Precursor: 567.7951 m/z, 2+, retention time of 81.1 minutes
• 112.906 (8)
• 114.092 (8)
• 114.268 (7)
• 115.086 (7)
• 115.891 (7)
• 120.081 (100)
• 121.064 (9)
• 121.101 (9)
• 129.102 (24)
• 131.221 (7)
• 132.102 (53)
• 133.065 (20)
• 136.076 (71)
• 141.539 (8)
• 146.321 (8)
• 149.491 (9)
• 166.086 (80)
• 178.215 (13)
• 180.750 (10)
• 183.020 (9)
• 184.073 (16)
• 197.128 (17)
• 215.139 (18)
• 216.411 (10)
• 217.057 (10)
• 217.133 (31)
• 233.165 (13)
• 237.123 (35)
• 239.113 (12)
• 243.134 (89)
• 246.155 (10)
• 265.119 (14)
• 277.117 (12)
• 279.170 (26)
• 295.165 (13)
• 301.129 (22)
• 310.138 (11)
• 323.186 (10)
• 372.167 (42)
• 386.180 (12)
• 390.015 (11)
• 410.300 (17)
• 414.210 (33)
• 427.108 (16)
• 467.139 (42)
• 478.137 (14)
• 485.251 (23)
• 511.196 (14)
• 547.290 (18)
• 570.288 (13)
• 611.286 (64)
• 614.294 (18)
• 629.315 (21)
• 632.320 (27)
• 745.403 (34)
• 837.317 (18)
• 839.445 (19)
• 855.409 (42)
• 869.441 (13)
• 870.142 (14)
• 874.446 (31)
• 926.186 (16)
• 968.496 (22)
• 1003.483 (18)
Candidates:
  YHAIFLEEL (99%)
Modified residues: none
Formula: C55H79N11O15
Theoretical neutral mass: 1133.5757 Da
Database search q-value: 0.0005
Protein's organism: Homo sapiens
Peak assignments: 132.102 y1, 301.129 b2, 372.167 b3, 485.251 b4, 632.320 b5, 745.403 b6, 874.446 b7, 1003.483 b8, 114.092 y1-H2O, 243.134 y2-H2O, 120.081 F immonium, 136.076 Y immonium

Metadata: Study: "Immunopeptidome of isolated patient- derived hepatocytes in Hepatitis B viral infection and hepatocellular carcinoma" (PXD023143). Biological source: Homo sapiens. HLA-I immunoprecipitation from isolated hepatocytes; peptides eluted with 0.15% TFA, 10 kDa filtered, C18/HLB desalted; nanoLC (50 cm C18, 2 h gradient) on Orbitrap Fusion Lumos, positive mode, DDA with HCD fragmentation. Sample conditions: extract: HLA-I bound peptides (immunoprecipitation). The samples were not digested with a protease. Instrument used: Orbitrap Fusion Lumos. Fragmentation used: HCD.